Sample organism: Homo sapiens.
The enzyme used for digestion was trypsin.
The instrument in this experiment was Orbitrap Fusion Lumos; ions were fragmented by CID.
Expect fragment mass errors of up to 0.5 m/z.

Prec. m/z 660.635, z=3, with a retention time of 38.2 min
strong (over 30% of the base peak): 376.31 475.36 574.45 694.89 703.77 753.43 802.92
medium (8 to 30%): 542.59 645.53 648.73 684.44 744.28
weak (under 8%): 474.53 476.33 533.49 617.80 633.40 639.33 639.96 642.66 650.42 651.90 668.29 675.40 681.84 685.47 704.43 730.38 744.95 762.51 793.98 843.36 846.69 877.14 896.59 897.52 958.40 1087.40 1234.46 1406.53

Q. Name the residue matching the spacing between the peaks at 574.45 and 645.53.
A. A difference of 71.08 is observed; it matches alanine (A), residue mass 71.04.

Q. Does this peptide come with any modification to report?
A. Yes, report acetylation on the N-terminus, oxidation on M10 and a TMT 6/10/11-plex tag on K15.

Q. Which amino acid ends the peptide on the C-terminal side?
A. Residue: lysine (K).

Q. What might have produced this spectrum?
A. (ac)-SDQDHSMDEM(ox)TAVVK(tmt)
Confidence: 95%

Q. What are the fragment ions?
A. 376.31 (y(1)); 475.36 (y(2)); 476.33 (y(2) iso1); 574.45 (y(3)); 645.53 (y(4)); 668.29 (b(11)^2); 694.89 (b(12)-H2O^2); 703.77 (b(12)^2); 744.28 (b(13)-H2O^2); 753.43 (b(13)^2); 793.98 (b(14)-H2O^2); 802.92 (b(14)^2); 843.36 (b(7)); 958.40 (b(8)); 1087.40 (b(9)); 1234.46 (b(10)); 1406.53 (b(12))

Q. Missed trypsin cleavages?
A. No.

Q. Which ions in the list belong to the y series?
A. y1, y2, y3 and y4.